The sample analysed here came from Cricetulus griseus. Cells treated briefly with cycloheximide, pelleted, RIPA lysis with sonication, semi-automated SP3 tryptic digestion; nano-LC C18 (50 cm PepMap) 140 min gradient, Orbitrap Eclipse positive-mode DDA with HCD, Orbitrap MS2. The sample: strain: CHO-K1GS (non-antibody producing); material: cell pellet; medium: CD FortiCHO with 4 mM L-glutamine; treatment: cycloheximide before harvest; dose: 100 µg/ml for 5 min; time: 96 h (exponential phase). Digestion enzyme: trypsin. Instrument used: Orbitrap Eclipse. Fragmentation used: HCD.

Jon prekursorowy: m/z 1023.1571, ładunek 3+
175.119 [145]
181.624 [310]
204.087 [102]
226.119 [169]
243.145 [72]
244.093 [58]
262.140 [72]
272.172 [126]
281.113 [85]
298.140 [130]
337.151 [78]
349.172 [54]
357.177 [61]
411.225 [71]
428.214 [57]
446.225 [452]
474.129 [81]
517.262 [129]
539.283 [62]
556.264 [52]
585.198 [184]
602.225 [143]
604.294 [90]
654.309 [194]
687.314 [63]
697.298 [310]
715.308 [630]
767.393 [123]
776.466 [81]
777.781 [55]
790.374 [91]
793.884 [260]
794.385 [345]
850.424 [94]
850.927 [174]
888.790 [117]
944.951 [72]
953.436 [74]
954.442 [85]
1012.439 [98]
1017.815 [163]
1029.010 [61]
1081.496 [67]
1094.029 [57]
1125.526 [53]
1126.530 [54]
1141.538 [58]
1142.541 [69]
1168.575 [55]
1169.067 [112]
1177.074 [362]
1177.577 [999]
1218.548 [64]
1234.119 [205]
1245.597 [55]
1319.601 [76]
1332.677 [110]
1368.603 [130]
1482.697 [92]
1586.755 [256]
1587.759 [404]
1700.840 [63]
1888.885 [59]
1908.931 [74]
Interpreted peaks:
262.140 → y2+ +DK
349.172 → y3+ +S
446.225 → y4+ +P
517.262 → y5+ +A
604.294 → y6+ +S
790.374 → y7+ +W
953.436 → y8+ +Y
1081.496 → y9+ +Q
1218.548 → y10+ +H
1319.601 → y11+ +T
1586.755 → y14+ +PGL
793.884 → y14++
850.424 → y15++ +L
1177.074 → y21++
474.129 → b4+
602.225 → b5+ +K
715.308 → b6+ +L
1012.439 → b9+ +PAE
1125.526 → b10+ +L
1368.603 → b12+ +QD
428.214 → y4-H2O+
585.198 → b5-NH3+
697.298 → b6-H2O+
687.314 → a6+
243.145 → NK internal
244.093 → EN internal
298.140 → PAE internal
357.177 → LQD internal
411.225 → LPAE internal
539.283 → PAELQ internal
654.309 → PAELQD internal
794.385 → y14++ 13C
850.927 → y15++ 13C
954.442 → y8+ 13C
1126.530 → b10+ 13C
1177.577 → y21++ 13C
1587.759 → y14+ 13C
Peptide: C(pyrocam)SENKLPAELQDLPGLTHQYWSAPSDK (70%)